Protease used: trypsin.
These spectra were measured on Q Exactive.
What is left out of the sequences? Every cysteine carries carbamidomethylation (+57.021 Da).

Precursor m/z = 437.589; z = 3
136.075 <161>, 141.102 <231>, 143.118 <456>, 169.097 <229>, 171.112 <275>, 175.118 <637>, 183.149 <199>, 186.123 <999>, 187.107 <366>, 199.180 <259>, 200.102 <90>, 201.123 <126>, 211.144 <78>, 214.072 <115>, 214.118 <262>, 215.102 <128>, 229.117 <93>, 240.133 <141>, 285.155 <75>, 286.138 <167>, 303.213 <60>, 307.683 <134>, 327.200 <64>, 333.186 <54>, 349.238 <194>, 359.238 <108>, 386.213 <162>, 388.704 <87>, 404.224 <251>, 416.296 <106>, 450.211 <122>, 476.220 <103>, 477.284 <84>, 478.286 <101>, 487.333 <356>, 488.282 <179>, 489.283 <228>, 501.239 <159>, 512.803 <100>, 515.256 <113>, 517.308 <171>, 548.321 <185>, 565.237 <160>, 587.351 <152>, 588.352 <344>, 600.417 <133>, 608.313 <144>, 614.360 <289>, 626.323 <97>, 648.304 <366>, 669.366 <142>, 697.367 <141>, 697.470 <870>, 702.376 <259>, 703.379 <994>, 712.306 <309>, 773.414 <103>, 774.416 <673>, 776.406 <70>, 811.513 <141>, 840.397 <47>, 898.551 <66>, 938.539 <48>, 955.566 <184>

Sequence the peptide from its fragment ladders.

With m/z 437.589 and charge 3+, the precursor has a neutral mass of 1309.745 Da.

The y ladder begins at 19.018 (water plus a proton) and is read from the C-terminus:
y1 175.118: +156.100 = R
y2 303.213: +128.095 = K
y3 416.296: +113.083 = L/I
y4 487.333: +71.037 = A
y5 600.417: +113.084 = L/I
y6 697.470: +97.053 = P
y7 811.513: +114.043 = N
y8 898.551: +87.038 = S
y9 955.566: +57.015 = G
From the final y ion to the whole peptide (MH+): 355.19 = a gap, left open

b ladder, read from the N-terminal end, beginning with a proton (1.007):
b2 214.118: +213.111 = a mass that would fit G + R, or N + V
b3 285.155: +71.037 = A

The complement of y 955.566 lies 71.04 from b 285.155: A

Result: <gap 213.111>AAGSNPLALKR, incomplete where a mass is shown. Each L may be isoleucine.

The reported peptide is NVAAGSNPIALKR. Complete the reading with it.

213.111 = NV (calculated 213.111)
The peptide's calculated mass is 1309.747 Da.

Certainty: 99%
Interpreted peaks: y1 = 175.118, a2 = 186.123, AAG internal = 200.102, b2 = 214.118, b3 = 285.155, y2 = 303.213, y6^2+ = 349.238, y3 = 416.296, y9^2+ = 478.286, y4 = 487.333, y5 = 600.417, y6 = 697.470, y7 = 811.513, y8 = 898.551, y9-NH3 = 938.539, y9 = 955.566